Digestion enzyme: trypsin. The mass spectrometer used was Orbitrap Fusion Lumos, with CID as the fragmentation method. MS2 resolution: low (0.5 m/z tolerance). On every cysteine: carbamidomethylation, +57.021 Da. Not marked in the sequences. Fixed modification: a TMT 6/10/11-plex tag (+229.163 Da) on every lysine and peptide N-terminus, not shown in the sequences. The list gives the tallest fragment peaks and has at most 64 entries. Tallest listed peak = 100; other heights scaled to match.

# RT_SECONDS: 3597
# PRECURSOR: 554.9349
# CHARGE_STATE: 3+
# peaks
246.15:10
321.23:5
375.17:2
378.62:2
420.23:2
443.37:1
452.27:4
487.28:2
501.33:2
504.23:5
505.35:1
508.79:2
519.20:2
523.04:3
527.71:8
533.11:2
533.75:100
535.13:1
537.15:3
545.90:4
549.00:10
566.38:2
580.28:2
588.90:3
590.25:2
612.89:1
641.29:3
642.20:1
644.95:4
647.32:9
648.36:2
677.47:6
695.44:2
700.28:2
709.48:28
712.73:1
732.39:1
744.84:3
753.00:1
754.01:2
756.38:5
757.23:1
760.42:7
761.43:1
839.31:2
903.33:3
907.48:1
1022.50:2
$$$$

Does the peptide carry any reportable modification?
Affirmative: oxidation on M7.

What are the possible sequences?
TTSAGIM(ox)DHEEAR
P(correct): 0.99
Runners-up: nothing close

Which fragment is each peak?
y2+ at 246.15 | y5++ at 321.23 | y7++ at 452.27 | y4+ at 504.23 | y4+ isotope at 505.35 | b3+ at 519.20 | y9++ at 537.15 | precursor-H2O+++ at 549.00 | b9++ at 580.28 | b4+ at 590.25 | y5+ at 641.29 | y5+ isotope at 642.20 | b10++ at 644.95 | b5+ at 647.32 | b5+ isotope at 648.36 | b11++ at 709.48 | b12++ at 744.84 | y6+ at 756.38 | y6+ isotope at 757.23 | b6+ at 760.42 | b6+ isotope at 761.43 | y7+ at 903.33 | b7+ at 907.48 | b8+ at 1022.50